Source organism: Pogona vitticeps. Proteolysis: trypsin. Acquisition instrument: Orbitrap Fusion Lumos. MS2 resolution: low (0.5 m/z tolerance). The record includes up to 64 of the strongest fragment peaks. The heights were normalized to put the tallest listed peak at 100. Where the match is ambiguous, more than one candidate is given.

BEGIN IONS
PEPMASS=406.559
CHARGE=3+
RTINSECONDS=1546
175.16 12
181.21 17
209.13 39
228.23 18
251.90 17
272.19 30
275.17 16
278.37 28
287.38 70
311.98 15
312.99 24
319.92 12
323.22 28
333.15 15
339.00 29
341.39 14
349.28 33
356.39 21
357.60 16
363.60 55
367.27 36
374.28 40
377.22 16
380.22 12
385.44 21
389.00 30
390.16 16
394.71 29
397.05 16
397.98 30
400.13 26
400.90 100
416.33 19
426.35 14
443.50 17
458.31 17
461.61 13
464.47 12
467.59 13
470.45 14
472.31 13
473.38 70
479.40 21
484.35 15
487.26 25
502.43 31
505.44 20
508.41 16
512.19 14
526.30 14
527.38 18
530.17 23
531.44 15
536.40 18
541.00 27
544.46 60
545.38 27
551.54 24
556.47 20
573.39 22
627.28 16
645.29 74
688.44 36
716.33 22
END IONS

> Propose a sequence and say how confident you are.
HAGTYDAKVKK (confident, 99%)

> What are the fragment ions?
209.13 b2, 275.17 y2, 287.38 y5++, 323.22 b6++, 367.27 b4, 374.28 y3, 400.90 p-H2O+++, 426.35 y7++, 472.31 b9++, 484.35 y4-H2O, 502.43 y4, 505.44 y9++, 530.17 b5, 536.40 b10++, 541.00 y10++, 573.39 y5, 627.28 b6-H2O, 645.29 b6, 688.44 y6, 716.33 b7